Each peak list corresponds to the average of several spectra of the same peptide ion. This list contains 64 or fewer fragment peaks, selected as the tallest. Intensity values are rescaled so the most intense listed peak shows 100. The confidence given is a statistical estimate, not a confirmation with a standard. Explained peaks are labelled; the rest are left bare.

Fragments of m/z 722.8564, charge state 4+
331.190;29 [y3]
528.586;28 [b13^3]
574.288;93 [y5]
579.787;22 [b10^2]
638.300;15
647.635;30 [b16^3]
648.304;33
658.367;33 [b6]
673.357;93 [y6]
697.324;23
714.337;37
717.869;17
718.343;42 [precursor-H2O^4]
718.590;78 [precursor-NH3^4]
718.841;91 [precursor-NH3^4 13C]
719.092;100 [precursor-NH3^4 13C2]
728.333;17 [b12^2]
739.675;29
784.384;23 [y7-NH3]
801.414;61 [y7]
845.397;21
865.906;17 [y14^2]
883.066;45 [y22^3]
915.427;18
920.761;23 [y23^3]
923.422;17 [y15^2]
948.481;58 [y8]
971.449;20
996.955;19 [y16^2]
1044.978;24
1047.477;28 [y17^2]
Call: KIDTSLHTFDC[Carbamidomethyl]HKEEVFQVGWSPK (near certain, 99%)
PTMs: carbamidomethylation on C11
Cleavages seen: 14 of 23
Stretches of unproven order: D3-L6, C11-H12, E14-V16, G20-W21, S22-K24

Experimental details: Species: Zea mays. The fragmentation method was CID.